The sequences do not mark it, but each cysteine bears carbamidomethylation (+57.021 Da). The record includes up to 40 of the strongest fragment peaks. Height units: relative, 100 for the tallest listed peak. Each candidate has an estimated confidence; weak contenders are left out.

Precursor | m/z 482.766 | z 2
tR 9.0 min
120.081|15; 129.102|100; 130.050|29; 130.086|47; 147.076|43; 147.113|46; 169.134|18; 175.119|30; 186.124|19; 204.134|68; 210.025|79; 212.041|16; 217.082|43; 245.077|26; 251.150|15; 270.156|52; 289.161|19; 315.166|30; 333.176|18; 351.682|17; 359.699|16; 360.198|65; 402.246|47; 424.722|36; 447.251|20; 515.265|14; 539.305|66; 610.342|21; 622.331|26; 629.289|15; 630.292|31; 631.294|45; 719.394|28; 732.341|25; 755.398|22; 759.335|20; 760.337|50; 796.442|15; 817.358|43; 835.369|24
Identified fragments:
175.12	y1 +R
360.20	y3 +GQ
610.34	y5 +HI
796.44	y7 +SV
447.25	y8 2+ +P
ID: APSVHIGQR
Estimated probability: 70%

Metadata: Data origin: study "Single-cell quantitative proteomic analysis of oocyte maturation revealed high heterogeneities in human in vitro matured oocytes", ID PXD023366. Source species: Homo sapiens. The sample: material: oocyte (single cell); time: germinal vesicle stage; treatment: none (immature). Enzyme: trypsin. Acquisition details: instrument Q Exactive HF, fragmentation HCD.